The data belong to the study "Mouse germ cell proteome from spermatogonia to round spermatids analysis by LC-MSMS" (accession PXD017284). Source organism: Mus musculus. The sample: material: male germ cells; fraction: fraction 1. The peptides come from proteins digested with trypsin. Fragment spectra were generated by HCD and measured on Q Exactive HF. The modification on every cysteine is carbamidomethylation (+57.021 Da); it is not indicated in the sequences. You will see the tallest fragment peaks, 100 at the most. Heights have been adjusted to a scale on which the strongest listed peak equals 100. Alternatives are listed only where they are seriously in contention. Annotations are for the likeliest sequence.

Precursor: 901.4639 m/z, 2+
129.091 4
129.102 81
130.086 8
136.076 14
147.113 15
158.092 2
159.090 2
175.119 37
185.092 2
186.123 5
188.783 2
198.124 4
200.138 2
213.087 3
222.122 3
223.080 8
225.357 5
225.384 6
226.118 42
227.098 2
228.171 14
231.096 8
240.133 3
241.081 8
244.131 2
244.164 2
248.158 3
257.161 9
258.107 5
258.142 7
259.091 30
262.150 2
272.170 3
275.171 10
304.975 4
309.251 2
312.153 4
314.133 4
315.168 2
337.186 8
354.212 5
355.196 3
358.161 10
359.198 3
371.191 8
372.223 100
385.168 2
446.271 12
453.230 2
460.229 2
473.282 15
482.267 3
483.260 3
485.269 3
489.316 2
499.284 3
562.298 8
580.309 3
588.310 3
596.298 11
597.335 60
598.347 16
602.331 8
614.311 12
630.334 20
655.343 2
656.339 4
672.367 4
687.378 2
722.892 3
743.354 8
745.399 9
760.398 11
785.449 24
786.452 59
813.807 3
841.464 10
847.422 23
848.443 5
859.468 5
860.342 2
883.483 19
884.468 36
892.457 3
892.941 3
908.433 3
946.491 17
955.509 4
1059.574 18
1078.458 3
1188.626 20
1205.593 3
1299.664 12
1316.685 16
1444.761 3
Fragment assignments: 147.11 = y1, 275.17 = y2, 372.22 = y3, 597.34 = y5, 760.40 = y6, 847.42 = y7, 946.49 = y8, 1059.57 = y9, 1188.63 = y10, 1316.69 = y11, 1444.76 = y12, 722.89 = y12²⁺, 259.09 = b2, 358.16 = b3, 614.31 = b5, 743.35 = b6, 955.51 = b8, 1205.59 = b10, 129.10 = y1-H2O, 130.09 = y1-NH3, 257.16 = y2-H2O, 258.14 = y2-NH3, 354.21 = y3-H2O, 355.20 = y3-NH3, 482.27 = y4-H2O, 483.26 = y4-NH3, 580.31 = y5-NH3, 1299.66 = y11-NH3, 241.08 = b2-H2O, 596.30 = b5-H2O, 231.10 = a2, 892.46 = p-H2O²⁺, 892.94 = p-NH3²⁺, 198.12 = internal-PQ-CO, 226.12 = internal-PQ, 228.17 = internal-VK, 258.11 = internal-QE, 371.19 = internal-QEL, 485.27 = internal-EVKQ, 499.28 = internal-KQEL, 136.08 = Imm-Y
Possible identities:
1) EEVKQELVSYPQPQK [99%]
Mods: none
Elemental formula: C80H128N20O27
Bonds covered: 12 of 14
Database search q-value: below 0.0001
Organism: Mus musculus